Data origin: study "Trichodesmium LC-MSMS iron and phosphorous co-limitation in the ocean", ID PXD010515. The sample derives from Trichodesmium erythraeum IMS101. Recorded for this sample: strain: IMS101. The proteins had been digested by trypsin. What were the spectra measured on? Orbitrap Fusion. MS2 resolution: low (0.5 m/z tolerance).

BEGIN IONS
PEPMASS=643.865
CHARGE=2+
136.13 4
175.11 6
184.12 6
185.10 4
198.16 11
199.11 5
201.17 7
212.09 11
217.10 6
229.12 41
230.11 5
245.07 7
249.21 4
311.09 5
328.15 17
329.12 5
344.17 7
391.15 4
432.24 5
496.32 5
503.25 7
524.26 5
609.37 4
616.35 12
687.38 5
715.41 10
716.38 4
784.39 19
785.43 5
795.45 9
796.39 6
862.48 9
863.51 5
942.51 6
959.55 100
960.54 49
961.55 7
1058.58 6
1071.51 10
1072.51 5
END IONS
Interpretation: NNVPFVLAGSIR - firm
PTMs: none; Elemental formula: C58H95N17O16; Intensity explained: 72%; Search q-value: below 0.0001; Taxon: Trichodesmium erythraeum; Measured neutral mass: 1285.715 Da
Explained peaks:
| m/z | ion |
|---|---|
| 959.55 | y9 |
| 960.54 | y9 iso1 |
| 229.12 | b2 |
| 784.39 | b7 |
| 328.15 | b3 |
| 616.35 | y6 |
| 212.09 | b2-NH3 |
| 715.41 | y7 |
| 862.48 | y8 |
| 201.17 | a2 |
| 503.25 | y5 |
| 1058.58 | y10 |
| 175.11 | y1 |
| 942.51 | y9-NH3 |
| 785.43 | b7 iso1 |
| 311.09 | b3-NH3 |
| 432.24 | y4 |
| 863.51 | y8 iso1 |
| 716.38 | y7 iso1 |